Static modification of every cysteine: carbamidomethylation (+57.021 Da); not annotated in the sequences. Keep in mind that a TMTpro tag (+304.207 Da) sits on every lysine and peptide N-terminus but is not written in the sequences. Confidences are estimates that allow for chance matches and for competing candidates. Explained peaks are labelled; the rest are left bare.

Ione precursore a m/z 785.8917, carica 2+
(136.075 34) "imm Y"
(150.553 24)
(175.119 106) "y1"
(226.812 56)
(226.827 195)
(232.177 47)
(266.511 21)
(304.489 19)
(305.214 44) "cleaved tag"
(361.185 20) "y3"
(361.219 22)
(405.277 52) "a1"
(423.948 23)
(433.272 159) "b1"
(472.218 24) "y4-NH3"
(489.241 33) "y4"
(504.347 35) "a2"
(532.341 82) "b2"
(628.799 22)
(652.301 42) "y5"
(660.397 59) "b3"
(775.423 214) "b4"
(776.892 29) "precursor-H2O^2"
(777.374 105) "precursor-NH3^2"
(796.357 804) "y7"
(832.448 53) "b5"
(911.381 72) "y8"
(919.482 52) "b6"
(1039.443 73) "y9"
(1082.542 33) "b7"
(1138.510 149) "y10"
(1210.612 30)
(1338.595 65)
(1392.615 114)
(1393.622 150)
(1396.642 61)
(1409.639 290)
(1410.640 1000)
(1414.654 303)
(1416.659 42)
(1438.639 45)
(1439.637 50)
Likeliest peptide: QVQDGSYQGER
Assignment confidence: confident
Formula: C59[13C]7H104N18[15N]2O24
Monoisotopic mass: 1569.7708 Da
Precursor error: -1.2 ppm
Share of listed intensity explained: 47%
Bond coverage: 9 of 10
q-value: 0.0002
Observed mass: 1569.769 Da
Order not shown by the fragments: G9-E10

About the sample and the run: The proteins had been digested by trypsin. The instrument used was Orbitrap Fusion Lumos.